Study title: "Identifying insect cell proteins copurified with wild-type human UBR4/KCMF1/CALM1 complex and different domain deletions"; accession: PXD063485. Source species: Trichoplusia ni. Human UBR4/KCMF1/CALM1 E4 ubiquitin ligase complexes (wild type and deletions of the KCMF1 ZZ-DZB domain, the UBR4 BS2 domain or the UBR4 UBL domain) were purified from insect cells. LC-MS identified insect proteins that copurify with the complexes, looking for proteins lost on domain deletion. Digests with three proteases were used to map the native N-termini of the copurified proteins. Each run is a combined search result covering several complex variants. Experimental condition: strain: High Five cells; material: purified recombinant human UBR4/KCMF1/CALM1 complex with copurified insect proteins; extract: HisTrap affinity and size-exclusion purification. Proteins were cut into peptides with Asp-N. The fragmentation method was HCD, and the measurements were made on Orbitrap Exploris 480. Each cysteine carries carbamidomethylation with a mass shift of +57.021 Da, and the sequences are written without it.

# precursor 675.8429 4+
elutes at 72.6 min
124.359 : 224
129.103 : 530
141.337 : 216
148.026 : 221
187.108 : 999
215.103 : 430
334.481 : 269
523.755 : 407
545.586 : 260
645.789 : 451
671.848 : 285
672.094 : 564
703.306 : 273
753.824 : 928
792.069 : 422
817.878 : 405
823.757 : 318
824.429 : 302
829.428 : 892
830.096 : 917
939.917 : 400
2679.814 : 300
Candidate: DVLLRILNEKTDEDAEENRRNSA 90%
PTMs: none | Formula: C110H186N36O43 | Mass error: -1.8 ppm | Explained intensity: 50% | Backbone bonds with an ion: 6 of 22 | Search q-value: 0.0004 | Measured neutral mass: 2699.342 Da | Residues the ladder does not order: D1-V2, L3-E9, E13-D14, A15-A23
Marked peaks:
ion	m/z
a2	187.108
b2	215.103
y9^2	523.755
y14^3	545.586
y11^2	645.789
y12^2	703.306
y13^2	753.824
y14^2	817.878
y21^3	829.428